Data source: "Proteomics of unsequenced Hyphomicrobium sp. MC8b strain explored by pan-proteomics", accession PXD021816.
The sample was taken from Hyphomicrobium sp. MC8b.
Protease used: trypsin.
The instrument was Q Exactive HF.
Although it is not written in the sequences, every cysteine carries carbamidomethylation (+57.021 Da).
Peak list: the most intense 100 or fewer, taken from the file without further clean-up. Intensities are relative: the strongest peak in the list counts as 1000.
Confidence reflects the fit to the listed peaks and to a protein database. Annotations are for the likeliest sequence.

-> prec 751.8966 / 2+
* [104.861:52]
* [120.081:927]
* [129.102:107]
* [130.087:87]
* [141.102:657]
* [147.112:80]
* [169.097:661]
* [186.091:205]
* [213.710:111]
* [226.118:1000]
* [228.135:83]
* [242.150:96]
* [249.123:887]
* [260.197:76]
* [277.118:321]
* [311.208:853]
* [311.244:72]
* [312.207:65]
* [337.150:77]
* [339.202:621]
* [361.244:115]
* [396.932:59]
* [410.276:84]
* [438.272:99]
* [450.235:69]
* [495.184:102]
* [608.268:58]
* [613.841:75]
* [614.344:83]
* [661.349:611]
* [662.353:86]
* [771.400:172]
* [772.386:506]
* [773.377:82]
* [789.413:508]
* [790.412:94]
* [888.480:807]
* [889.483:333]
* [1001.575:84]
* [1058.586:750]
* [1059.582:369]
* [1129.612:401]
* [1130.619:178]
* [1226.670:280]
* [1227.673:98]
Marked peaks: imm(F) 120.081, y1-H2O 129.102, y1-NH3 130.087, int. PA-CO 141.102, y1 147.112, int. PA 169.097, int. PAG 226.118, int. VQ 228.135, int. AGL 242.150, a2 249.123, y2 260.197, b2 277.118, int. PAGL 339.202, y3 361.244, int. PAGLV 438.272, y12^2 613.841, y12^2 iso1 614.344, y6 661.349, y6 iso1 662.353, y7-H2O 771.400, y7-NH3 772.386, y7 789.413, y7 iso1 790.412, y8 888.480, y8 iso1 889.483, y9 1001.575, y10 1058.586, y10 iso1 1059.582, y11 1129.612, y11 iso1 1130.619, y12 1226.670, y12 iso1 1227.673
Possible peptides:
* FEPAGLVQGNETIK	99%
Matched intensity: 86%
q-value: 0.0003
Observed mass: 1501.779 Da
Order not fixed by the main ion series: F1-E2, G9-E11